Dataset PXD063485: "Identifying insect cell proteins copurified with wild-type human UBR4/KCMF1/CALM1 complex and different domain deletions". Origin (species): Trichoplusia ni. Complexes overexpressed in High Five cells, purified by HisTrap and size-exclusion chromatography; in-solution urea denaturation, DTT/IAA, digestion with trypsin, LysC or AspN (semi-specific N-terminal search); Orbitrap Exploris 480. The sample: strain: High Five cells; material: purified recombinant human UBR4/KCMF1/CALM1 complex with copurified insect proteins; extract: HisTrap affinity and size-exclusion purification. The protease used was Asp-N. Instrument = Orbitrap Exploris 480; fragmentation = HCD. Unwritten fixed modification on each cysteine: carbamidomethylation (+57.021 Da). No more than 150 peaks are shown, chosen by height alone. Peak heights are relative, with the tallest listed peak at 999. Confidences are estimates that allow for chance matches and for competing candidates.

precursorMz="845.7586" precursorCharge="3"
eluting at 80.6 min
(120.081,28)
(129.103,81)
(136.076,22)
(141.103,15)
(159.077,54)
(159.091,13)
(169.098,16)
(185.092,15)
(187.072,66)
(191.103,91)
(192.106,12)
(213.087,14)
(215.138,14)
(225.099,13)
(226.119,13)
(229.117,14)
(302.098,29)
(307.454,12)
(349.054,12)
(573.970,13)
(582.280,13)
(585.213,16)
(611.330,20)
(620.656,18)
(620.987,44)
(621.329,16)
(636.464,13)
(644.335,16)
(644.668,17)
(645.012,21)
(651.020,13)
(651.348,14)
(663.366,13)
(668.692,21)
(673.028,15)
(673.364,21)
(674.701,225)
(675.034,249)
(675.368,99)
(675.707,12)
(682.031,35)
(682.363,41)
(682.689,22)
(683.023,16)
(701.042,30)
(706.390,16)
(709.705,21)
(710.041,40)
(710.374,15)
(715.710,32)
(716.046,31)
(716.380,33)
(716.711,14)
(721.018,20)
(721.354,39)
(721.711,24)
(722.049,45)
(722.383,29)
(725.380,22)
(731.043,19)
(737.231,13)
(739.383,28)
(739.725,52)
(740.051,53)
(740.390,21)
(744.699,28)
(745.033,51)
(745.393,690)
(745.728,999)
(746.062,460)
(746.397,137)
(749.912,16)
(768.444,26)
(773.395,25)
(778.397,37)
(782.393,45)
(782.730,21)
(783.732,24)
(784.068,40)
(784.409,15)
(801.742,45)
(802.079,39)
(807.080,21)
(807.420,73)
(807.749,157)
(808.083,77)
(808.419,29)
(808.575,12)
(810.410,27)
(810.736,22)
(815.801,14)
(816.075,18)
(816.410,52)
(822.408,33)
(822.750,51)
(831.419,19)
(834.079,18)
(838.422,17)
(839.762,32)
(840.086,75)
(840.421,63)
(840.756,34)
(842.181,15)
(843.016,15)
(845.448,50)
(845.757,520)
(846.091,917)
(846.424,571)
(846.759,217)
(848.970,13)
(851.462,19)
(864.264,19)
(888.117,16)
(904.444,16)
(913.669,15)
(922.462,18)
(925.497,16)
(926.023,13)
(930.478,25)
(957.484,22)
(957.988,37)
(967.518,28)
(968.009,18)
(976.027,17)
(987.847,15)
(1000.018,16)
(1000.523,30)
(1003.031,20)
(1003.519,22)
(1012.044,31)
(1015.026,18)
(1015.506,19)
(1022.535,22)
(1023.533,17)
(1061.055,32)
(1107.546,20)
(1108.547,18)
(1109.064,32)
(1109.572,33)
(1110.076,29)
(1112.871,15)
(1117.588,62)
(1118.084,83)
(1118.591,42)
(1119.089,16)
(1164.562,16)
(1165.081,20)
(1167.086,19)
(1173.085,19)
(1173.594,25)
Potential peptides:
  DADPDATGQERHARRLLEEALTA [90%]
Mods: none
Molecular formula: C104H171N35O39
Mass error: +2.6 ppm
Share of listed intensity explained: 66%
Bond coverage: 7 of 22
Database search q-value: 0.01
Source protein: Ankyrin repeat domain-containing protein 17 isoform X1 (LOC113496677, A0A7E5VUF2)
Position in protein: 1050-1072
Neutral mass: 2534.254 Da
Order not fixed by the main ion series: P4-A6, G8-E10, R11-L21, T22-A23
Fragment annotation:
* 159.077 = a2
* 187.072 = b2
* 191.103 = y2
* 192.106 = y2 13C
* 302.098 = b3
* 585.213 = b6
* 745.393 = y20³⁺
* 745.728 = y20³⁺ 13C
* 746.062 = y20³⁺ 13C2
* 746.397 = y20³⁺ 13C3
* 768.444 = y13²⁺
* 783.732 = y21³⁺
* 784.068 = y21³⁺ 13C
* 784.409 = y21³⁺ 13C2
* 807.420 = y22³⁺
* 807.749 = y22³⁺ 13C
* 808.083 = y22³⁺ 13C2
* 808.419 = y22³⁺ 13C3
* 839.762 = prec-H2O³⁺
* 840.086 = prec-NH3³⁺
* 840.421 = prec-NH3³⁺ 13C
* 840.756 = prec-NH3³⁺ 13C2
* 845.757 = prec³⁺
* 846.091 = prec³⁺ 13C
* 846.424 = prec³⁺ 13C2
* 846.759 = prec³⁺ 13C3
* 925.497 = y16²⁺
* 967.518 = y17-NH3²⁺
* 976.027 = y17²⁺
* 1003.031 = y18-NH3²⁺
* 1107.546 = b20-H2O²⁺
* 1109.064 = y20-NH3²⁺
* 1109.572 = y20-NH3²⁺ 13C
* 1110.076 = y20-NH3²⁺ 13C2
* 1117.588 = y20²⁺
* 1118.084 = y20²⁺ 13C
* 1118.591 = y20²⁺ 13C2
* 1119.089 = y20²⁺ 13C3
* 1164.562 = b21-NH3²⁺
* 1173.085 = b21²⁺
* 1173.594 = b21²⁺ 13C